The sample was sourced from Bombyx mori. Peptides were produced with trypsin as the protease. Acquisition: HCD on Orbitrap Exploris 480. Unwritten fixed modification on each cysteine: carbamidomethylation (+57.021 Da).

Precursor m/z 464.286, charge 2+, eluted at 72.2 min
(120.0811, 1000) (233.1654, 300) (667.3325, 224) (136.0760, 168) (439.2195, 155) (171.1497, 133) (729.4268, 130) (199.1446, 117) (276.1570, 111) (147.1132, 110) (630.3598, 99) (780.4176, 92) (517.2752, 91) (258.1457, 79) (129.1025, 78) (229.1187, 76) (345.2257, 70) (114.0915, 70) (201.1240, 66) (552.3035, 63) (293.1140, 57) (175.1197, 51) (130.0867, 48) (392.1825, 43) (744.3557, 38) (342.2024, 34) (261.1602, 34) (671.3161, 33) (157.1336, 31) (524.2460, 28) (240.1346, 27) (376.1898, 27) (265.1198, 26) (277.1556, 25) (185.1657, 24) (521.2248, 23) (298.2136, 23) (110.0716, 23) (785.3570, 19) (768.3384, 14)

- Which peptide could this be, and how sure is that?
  {"VVVLGDIGR": "99%"}

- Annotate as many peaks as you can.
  {"y1": 175.12, "y3": 345.23, "y5": 517.28, "y6": 630.36, "y7": 729.43, "b2": 199.14, "b3": 298.21, "a2": 171.15}
Likely interfering peptide: FLDIYEK, 2+, precursor 464.25. Ions: y1 147.11, b2 261.16, y2 276.16, b3 376.19, y3 439.22, y4 552.30, y5 667.33, y6 780.42